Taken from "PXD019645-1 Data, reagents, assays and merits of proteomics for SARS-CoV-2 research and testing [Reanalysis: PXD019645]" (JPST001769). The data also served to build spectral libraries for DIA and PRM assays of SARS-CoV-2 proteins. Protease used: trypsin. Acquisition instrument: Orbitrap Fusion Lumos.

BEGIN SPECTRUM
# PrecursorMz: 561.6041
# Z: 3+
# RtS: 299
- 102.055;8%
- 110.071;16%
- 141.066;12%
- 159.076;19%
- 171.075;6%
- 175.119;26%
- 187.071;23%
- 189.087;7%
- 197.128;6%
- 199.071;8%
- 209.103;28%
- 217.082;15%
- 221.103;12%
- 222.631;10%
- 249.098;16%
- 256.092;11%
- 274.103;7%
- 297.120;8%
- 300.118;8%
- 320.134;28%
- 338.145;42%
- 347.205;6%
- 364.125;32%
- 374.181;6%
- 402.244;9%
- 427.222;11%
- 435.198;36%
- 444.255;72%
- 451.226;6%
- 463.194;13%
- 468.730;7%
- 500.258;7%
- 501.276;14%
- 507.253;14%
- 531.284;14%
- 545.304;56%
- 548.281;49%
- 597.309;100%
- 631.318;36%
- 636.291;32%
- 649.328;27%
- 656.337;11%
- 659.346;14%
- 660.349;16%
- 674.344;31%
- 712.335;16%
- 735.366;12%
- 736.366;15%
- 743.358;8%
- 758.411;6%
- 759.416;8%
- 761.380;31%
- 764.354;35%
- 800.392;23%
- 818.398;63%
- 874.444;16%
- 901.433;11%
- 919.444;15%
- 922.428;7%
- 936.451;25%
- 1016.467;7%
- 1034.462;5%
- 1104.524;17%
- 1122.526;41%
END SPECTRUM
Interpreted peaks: y(1) +R = 175.119 | y(3) +TA = 347.205 | y(4) +P = 444.255 | y(4)++ = 222.631 | y(5) +T = 545.304 | y(6) +E = 674.344 | y(7) +S = 761.380 | y(8) +G = 818.398 | y(9) +T = 919.444 | y(10) +D = 1034.462 | b(2) +HA = 209.103 | b(3) +E = 338.145 | b(4) +P = 435.198 | b(5) +L = 548.281 | b(6) +T = 649.328 | b(7) +D = 764.354 | b(9) +TG = 922.428 | y(6)-H2O = 656.337 | y(7)-H2O = 743.358 | y(8)-H2O = 800.392 | y(9)-H2O = 901.433 | y(9)-H2O++ = 451.226 | y(10)-H2O = 1016.467 | b(3)-H2O = 320.134 | b(6)-H2O = 631.318 | a(7) = 736.366 | int(TG-H2O) = 141.066 | int(TG) = 159.076 | int(TD-CO) = 189.087 | int(TD-H2O) = 199.071 | int(TD) = 217.082 | int(DTG-H2O) = 256.092 | int(DTG) = 274.103 | E immonium = 102.055 | H immonium = 110.071
Possible sequences: {"HAEPLTDTGSETPTAR": "secure"}
Elemental formula: C69H111N21O28; Calculated monoisotopic mass: 1681.7907 Da; Error: -0.2 ppm; Matched intensity: 61%; Bonds covered: 13 of 15; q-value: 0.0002; Neutral mass: 1681.790 Da